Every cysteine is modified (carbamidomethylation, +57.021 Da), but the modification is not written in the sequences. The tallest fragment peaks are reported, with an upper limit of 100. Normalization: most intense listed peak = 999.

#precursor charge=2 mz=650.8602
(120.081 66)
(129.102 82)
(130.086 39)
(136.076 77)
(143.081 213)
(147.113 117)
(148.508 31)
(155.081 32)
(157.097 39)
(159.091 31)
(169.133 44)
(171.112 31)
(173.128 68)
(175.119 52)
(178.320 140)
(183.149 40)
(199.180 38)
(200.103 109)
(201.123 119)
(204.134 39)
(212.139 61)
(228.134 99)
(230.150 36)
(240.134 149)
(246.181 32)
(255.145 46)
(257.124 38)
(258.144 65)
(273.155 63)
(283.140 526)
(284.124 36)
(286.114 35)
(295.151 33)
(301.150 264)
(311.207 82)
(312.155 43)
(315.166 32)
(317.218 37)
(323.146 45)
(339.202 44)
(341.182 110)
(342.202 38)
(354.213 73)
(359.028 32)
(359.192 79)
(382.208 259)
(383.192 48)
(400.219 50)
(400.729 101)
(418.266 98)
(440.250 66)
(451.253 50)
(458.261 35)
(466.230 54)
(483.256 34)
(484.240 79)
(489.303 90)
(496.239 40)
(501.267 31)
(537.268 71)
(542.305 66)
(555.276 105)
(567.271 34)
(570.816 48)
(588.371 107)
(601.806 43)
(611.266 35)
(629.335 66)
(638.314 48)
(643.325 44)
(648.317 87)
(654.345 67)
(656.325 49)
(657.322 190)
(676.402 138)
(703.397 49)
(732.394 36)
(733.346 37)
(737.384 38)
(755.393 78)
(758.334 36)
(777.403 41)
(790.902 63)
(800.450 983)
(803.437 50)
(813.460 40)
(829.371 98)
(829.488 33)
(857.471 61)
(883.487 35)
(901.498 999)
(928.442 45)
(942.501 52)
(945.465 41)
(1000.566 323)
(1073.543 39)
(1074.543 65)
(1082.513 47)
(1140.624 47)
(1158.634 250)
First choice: [Carbamyl]-VGTVTPDVATAVK (medium, 80%); something unlisted (very low, 20%)
Neutral mass: 1299.706 Da
Explained peaks: 129.102 y1-18; 130.086 y1-17; 143.081 b1; 147.113 y1; 171.112 int VA; 173.128 int TV-28; 200.103 b2; 201.123 int TV; 240.134 int GTV-18; 246.181 y2; 258.144 int GTV; 273.155 a3; 283.140 b3-18; 301.150 b3; 312.155 int PDV; 317.218 y3; 359.192 int GTVT; 382.208 b4-18; 383.192 int PDVA; 400.219 b4; 400.729 y8(2+); 418.266 y4; 451.253 y9(2+); 483.256 b5-18; 484.240 int PDVAT; 489.303 y5; 501.267 b5; 542.305 y11-18(2+); 555.276 int PDVATA; 570.816 y12-18(2+); 588.371 y6; 703.397 y7; 800.450 y8; 883.487 y9-18; 901.498 y9; 1000.566 y10; 1140.624 y12-18; 1158.634 y12

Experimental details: Recorded for this sample: organism: Homo sapiens; method: Orbitrap Fusion Lumos, trypsin digest, EThcD. Protein digestion was performed with trypsin. Precursor fragmentation: HCD.